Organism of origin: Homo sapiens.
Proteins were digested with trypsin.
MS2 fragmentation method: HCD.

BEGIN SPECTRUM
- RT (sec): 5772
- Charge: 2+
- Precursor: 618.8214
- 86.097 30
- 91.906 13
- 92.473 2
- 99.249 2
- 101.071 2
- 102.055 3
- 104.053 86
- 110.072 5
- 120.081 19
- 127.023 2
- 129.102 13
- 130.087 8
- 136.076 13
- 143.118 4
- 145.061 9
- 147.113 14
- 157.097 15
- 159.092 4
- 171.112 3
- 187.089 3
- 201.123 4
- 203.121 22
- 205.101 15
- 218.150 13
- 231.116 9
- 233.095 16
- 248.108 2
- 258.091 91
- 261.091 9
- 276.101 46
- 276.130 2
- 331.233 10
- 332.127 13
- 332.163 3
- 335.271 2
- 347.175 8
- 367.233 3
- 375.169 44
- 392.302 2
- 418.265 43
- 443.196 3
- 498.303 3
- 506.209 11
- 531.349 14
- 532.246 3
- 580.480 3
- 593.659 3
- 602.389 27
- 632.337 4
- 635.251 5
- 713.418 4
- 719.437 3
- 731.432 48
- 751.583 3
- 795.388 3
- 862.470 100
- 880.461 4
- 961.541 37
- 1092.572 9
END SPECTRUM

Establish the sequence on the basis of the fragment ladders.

Precursor record: m/z 618.8214 | charge 2+ | neutral mass 1235.628 Da.

y-ion ladder, read starting at the C-terminus, from H2O plus a proton (19.018):
y1 147.113: +128.095 = K
y2 218.150: +71.037 = A
y3 331.233: +113.083 = L/I
y4 418.265: +87.032 = S
y5 531.349: +113.084 = L/I
y6 602.389: +71.040 = A
y7 731.432: +129.043 = E
y8 862.470: +131.038 = M
y9 961.541: +99.071 = V
y10 1092.572: +131.031 = M
Whole peptide (MH+) minus the last y ion: 144.06 = a gap, perhaps G + S

b ladder (N-terminus first), start = proton (1.007):
b ion 145.061: +144.054 = a gap, perhaps G + S
b ion 276.101: +131.040 = M
b ion 375.169: +99.068 = V
b ion 506.209: +131.040 = M
b ion 635.251: +129.042 = E

That gives (144.054 Da)MVMEALSLAK; these steps do not settle the rest. I and L are not distinguished.

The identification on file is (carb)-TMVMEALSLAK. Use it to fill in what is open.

(carb)-T weighs 144.053, for the gap of 144.054.
Whole peptide: calculated 1235.625 Da, measured 1235.628.

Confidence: 99%
Marked peaks: y1 +K (147.113), y2 +A (218.150), y3 +L (331.233), y4 +S (418.265), y5 +L (531.349), y6 +A (602.389), y7 +E (731.432), y8 +M (862.470), y9 +V (961.541), y10 +M (1092.572), b1 +(carb)-T (145.061), b2 +M (276.101), b3 +V (375.169), b4 +M (506.209), b5 +E (635.251), y1-H2O (129.102), y1-NH3 (130.087), y2-NH3 (201.123), y7-H2O (713.418), b2-H2O (258.091), a2 (248.108), a3 (347.175), int MV-CO (203.121), int MV (231.116), int ME-CO (233.095), int ME (261.091), int MEA (332.127), imm(L/I) (86.097), imm(E) (102.055), imm(M) (104.053)